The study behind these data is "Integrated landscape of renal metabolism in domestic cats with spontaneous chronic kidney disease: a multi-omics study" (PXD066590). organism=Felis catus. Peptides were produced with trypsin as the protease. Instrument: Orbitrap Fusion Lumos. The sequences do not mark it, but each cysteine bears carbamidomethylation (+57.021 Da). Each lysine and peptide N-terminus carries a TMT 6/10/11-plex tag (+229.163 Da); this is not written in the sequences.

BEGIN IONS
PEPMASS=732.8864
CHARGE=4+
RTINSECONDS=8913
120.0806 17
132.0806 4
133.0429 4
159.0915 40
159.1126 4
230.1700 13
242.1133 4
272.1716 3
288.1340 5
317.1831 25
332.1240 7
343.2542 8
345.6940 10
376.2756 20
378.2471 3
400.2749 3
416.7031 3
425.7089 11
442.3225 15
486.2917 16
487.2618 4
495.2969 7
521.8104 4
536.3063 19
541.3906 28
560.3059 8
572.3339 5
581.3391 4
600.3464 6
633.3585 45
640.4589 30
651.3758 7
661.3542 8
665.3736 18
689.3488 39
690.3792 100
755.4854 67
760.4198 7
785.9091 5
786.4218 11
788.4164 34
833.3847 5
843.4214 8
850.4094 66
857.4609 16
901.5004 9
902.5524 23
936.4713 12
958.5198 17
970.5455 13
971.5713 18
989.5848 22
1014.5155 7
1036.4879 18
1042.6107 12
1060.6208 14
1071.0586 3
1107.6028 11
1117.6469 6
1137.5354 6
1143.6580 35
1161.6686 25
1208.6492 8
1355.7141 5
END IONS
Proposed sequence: LGCEVLGVSVDSQFTHLAWINTPR, confident, 99%
Formula: C128[13C]4H207N34[15N]O38S | Precursor mass error: -0.1 ppm | Explained intensity: 31% | Backbone bonds with an ion: 19 of 23 | Protein match: Peroxiredoxin-2 (PRDX2, A0ABI8ARQ5) | Location: 68-91 | Taxon: Felis catus | Observed mass: 2927.516 Da
Fragment ions:
y(2): 272.17
y(4): 487.26
y(5): 600.35
y(6): 786.42
y(7): 857.46
y(8): 970.55
y(9): 1107.60
y(10): 1208.65
y(11): 1355.71
y(13)²⁺: 785.91
y(14)²⁺: 843.42
y(16)²⁺: 936.47
y(18)²⁺: 1014.52
y(19)²⁺: 1071.06
b(1): 343.25
b(2): 400.27
b(3): 560.31
b(4): 689.35
b(5): 788.42
b(6): 901.50
b(7): 958.52
a(4): 661.35
a(5): 760.42
F immonium: 120.08
C(cam) immonium: 133.04
W immonium: 159.09
intact tag: 230.17